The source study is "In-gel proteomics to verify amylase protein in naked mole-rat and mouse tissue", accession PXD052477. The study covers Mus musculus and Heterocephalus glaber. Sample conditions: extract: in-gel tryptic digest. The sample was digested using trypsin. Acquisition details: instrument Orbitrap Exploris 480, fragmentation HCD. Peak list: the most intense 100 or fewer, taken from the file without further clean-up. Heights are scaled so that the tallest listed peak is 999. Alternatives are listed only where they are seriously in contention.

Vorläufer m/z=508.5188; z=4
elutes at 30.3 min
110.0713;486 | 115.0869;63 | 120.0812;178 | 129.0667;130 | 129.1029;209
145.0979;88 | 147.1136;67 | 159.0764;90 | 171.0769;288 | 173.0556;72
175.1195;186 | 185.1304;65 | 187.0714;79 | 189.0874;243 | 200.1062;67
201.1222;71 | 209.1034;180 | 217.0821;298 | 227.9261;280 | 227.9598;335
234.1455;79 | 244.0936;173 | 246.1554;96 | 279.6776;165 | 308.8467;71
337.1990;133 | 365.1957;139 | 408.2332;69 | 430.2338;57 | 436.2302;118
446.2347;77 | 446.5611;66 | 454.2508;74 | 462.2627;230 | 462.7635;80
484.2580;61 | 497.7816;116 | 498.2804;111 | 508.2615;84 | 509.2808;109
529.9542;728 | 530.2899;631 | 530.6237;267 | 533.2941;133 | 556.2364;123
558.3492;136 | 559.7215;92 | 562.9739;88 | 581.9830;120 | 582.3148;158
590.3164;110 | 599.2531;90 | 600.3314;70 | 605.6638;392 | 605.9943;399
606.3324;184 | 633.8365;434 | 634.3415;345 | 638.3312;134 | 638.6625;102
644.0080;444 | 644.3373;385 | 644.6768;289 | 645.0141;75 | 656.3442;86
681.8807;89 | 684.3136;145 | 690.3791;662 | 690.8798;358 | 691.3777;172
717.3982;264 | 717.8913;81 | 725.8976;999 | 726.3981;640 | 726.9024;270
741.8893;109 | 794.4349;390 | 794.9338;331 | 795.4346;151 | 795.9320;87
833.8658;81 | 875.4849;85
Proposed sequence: TDAGVHALSNAAHLDVQRR (confidence 99%)
PTMs: none; Molecular formula: C84H139N31O28; Calculated mass: 2030.0406 Da; Matched intensity: 75%; Cleavages seen: 14 of 18; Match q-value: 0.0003; Measured neutral mass: 2030.046 Da; Order not fixed by the main ion series: H13-D15, V16-R18
Peak identities: 175.1195 [y1], 558.3492 [y4], 279.6776 [y4²⁺], 462.2627 [y7²⁺], 497.7816 [y8²⁺], 533.2941 [y9²⁺], 590.3164 [y10²⁺], 633.8365 [y11²⁺], 690.3791 [y12²⁺], 725.8976 [y13²⁺], 794.4349 [y14²⁺], 529.9542 [y14³⁺], 562.9739 [y15³⁺], 581.9830 [y16³⁺], 605.6638 [y17³⁺], 644.0080 [y18³⁺], 217.0821 [b2], 656.3442 [y5-NH3], 189.0874 [a2], 129.0667 [internal AG], 159.0764 [internal DA-CO], 185.1304 [internal AL], 187.0714 [internal DA], 201.1222 [internal LS], 209.1034 [internal HA], 244.0936 [internal DAG], 365.1957 [internal AGVH], 110.0713 [imm H], 462.7635 [y7²⁺ iso1], 498.2804 [y8²⁺ iso1], 530.2899 [y14³⁺ iso1], 530.6237 [y14³⁺ iso2], 582.3148 [y16³⁺ iso1], 605.9943 [y17³⁺ iso1], 606.3324 [y17³⁺ iso2], 634.3415 [y11²⁺ iso1], 644.3373 [y18³⁺ iso1], 644.6768 [y18³⁺ iso2], 645.0141 [y18³⁺ iso3], 690.8798 [y12²⁺ iso1], 691.3777 [y12²⁺ iso2], 726.3981 [y13²⁺ iso1], 726.9024 [y13²⁺ iso2], 794.9338 [y14²⁺ iso1], 795.4346 [y14²⁺ iso2], 795.9320 [y14²⁺ iso3]